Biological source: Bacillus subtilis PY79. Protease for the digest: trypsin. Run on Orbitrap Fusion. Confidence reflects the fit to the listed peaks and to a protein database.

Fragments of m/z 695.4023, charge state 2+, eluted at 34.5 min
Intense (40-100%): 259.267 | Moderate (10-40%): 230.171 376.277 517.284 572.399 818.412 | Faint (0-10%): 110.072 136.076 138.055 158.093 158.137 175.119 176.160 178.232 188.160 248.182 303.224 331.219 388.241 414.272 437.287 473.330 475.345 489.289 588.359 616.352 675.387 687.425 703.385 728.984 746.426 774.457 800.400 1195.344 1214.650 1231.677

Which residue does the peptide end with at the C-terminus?
Lysine (K)

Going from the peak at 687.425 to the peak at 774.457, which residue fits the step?
It works out to 87.032, which fits serine (S) (residue mass 87.032).

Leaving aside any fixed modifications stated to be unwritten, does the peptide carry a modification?
Yes, list a TMT 6/10/11-plex tag on the N-terminus and a TMT 6/10/11-plex tag on K9.

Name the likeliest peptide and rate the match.
[TMT6plex]-TGEVSDPVK[TMT6plex] - secure

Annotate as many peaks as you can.
376.28 [y1]; 475.35 [y2]; 572.40 [y3]; 687.43 [y4]; 774.46 [y5]; 331.22 [b1]; 388.24 [b2]; 517.28 [b3]; 616.35 [b4]; 703.39 [b5]; 818.41 [b6]; 800.40 [b6-H2O]; 303.22 [a1]; 489.29 [a3]; 588.36 [a4]; 675.39 [a5]; 230.17 [tag ion]

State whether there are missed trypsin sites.
No, none.